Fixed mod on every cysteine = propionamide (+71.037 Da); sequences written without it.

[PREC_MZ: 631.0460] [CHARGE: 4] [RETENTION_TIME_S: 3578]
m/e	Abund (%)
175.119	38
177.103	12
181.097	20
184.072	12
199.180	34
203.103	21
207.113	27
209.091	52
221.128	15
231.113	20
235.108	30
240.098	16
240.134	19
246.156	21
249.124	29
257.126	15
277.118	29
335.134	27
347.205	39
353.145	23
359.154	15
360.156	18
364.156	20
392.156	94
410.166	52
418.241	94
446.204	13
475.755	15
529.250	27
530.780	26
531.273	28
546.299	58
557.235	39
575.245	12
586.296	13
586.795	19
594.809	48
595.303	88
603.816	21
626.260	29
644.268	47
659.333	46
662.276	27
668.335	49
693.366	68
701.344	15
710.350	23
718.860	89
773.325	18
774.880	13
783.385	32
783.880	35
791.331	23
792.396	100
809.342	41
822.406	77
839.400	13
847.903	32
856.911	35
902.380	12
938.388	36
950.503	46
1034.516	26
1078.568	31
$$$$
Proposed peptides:
1. EPGSGFSFEFTEQQKEFQATAR, 0.95
PTMs: none
Error: -0.3 ppm
Explained intensity: 78%
Bond coverage: 16 of 21
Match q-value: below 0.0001
Precursor neutral mass: 2520.155 Da
Peak annotations: y1 (175.12) | y2 (246.16) | y3 (347.21) | y4 (418.24) | y5 (546.30) | y6 (693.37) | y7 (822.41) | y8 (950.50) | y8²⁺ (475.76) | y9 (1078.57) | y10²⁺ (603.82) | y11²⁺ (668.34) | y12²⁺ (718.86) | y13²⁺ (792.40) | y14²⁺ (856.91) | b6 (575.25) | b7 (662.28) | b8 (809.34) | b9 (938.39) | y9-H2O²⁺ (530.78) | y9-NH3²⁺ (531.27) | y10-H2O²⁺ (594.81) | y10-NH3²⁺ (595.30) | y11-H2O²⁺ (659.33) | y12-NH3²⁺ (710.35) | y13-H2O²⁺ (783.39) | y13-NH3²⁺ (783.88) | y14-H2O²⁺ (847.90) | b2-H2O (209.09) | b4-H2O (353.15) | b5-H2O (410.17) | b6-H2O (557.24) | b7-H2O (644.27) | b8-H2O (791.33) | internal FS-CO (207.11) | internal FT-CO (221.13) | internal FT-H2O (231.11) | internal FS (235.11) | internal FT (249.12) | internal QQ (257.13) | internal FE (277.12) | internal TEQ (359.15) | internal PGSGF (446.20)

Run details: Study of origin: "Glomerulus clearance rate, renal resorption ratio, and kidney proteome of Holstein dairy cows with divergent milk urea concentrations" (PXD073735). This one is from Bos taurus. Experimental condition: strain: German Holstein; material: kidney cortex and medulla; medium: total mixed ration, 15% crude protein. Protein digestion was performed with trypsin. Spectrometer: Q Exactive HF.